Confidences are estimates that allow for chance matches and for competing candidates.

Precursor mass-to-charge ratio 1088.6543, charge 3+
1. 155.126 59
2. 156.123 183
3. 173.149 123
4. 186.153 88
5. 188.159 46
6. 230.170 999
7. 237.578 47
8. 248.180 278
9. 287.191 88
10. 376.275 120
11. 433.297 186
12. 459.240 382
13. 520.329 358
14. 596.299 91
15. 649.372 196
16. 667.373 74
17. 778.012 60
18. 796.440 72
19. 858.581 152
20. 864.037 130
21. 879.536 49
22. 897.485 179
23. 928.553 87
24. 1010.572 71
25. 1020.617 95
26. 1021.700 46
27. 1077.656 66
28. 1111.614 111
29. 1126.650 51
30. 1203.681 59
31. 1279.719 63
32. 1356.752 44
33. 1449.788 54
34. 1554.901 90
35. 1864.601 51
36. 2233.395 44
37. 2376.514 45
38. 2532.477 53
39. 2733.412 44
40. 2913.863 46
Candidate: (+229.16)-GLTK(+229.16)PLK(+229.16)EGDEIALTLTFESGK(+229.16)
Posterior probability: 90%
Modifications: a TMT 6/10/11-plex tag on the N-terminus, a TMT 6/10/11-plex tag on K4, a TMT 6/10/11-plex tag on K7 and a TMT 6/10/11-plex tag on K22 | Elemental formula: C137[13C]16H255N29[15N]4O43 | Theoretical neutral mass: 3262.9200 Da | Matched intensity: 58% | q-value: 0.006 | From protein: Copper chaperone PCu(A)C (RSP_2017, Q3J4W6) | Species: Cereibacter sphaeroides | Peptide ends: one end was not made by the enzyme | Residues whose order the peaks leave open: L2-K4, P5-E8, G9-D10, I12-A13
Fragment assignments: 230.170 is whole tag; 287.191 is b1; 376.275 is y1; 433.297 is y2; 520.329 is y3; 649.372 is y4; 778.012 is b8(2+); 796.440 is y5; 858.581 is b4; 864.037 is b10(2+); 897.485 is y6; 928.553 is b11(2+); 1010.572 is y7; 1020.617 is b13(2+); 1111.614 is y8; 1203.681 is y18(2+)

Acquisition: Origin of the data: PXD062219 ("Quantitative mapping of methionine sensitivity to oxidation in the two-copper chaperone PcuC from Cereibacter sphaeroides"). The sample was obtained from Cereibacter sphaeroides. Recorded for this sample: material: purified recombinant protein (PcuC). Proteins were cut into peptides with trypsin. Recorded on Q Exactive.